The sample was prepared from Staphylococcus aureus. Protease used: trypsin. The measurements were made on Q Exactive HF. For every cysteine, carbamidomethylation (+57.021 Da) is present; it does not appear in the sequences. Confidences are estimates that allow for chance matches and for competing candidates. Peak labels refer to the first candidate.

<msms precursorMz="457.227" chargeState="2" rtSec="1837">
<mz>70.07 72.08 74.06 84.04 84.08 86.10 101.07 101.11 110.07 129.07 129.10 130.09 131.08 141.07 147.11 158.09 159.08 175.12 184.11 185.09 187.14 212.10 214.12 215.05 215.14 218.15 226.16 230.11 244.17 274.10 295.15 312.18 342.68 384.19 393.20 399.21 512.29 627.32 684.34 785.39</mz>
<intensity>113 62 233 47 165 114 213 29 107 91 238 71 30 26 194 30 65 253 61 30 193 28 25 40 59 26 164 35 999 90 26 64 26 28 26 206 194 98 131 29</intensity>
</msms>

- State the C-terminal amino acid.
  Arginine, i.e. R.

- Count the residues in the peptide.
  It contains 9 residues.

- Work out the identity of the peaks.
  175.12 y1 | 312.18 y2 | 399.21 y3 | 512.29 y4 | 627.32 y5 | 684.34 y6 | 342.68 y6^2+ | 785.39 y7 | 393.20 y7^2+ | 129.07 b2 | 230.11 b3 | 158.09 y1-NH3 | 295.15 y2-NH3 | 384.19 y7-H2O^2+ | 212.10 b3-H2O | 101.07 a2 | 274.10 internal TGD | 74.06 immonium T | 86.10 immonium L/I | 110.07 immonium H

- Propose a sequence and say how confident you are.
  - GATGDLSHR - firm

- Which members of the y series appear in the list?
  y1, y2, y3, y4, y5, y6 and y7.